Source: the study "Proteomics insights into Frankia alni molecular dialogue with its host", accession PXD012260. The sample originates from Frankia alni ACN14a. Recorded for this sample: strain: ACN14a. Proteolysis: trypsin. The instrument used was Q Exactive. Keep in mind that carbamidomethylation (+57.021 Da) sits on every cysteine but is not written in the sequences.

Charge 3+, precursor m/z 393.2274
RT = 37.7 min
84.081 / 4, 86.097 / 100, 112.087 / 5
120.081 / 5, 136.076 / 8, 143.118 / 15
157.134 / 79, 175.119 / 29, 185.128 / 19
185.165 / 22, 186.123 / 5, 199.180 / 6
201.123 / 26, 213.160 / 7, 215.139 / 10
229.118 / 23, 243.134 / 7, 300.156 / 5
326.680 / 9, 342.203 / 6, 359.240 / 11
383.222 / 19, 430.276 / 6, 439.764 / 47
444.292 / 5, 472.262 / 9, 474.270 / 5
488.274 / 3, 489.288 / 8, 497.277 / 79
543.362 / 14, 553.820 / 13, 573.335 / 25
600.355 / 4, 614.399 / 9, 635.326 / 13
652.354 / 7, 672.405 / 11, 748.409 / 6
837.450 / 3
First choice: ALDLLYTGRR (99%)
Formula: C52H88N16O15 | Calculated mass: 1176.6615 Da | Error: -1.0 ppm | Bond coverage: 7 of 9 | Protein: Short chain 3-hydroxyacyl-CoA dehydrogenase / enoyl-CoA hydratase (FRAAL5547, Q0RED0) | Protein positions: 158-167 | Protein's organism: Frankia alni | Order taken from the database: T7-R9
Peak assignments: 86.097 (immonium L/I) | 112.087 (immonium R-NH3) | 136.076 (immonium Y) | 157.134 (a(2)) | 175.119 (y(1)) | 185.128 (b(2)) | 201.123 (internal LD-CO) | 229.118 (internal LD) | 300.156 (b(3)) | 326.680 (y(5)++) | 342.203 (internal LDL) | 383.222 (y(6)++) | 439.764 (y(7)++) | 472.262 (y(4)-NH3) | 488.274 (y(8)-H2O++) | 489.288 (y(4)) | 497.277 (y(8)++) | 553.820 (y(9)++) | 635.326 (y(5)-NH3) | 652.354 (y(5)) | 748.409 (y(6)-NH3)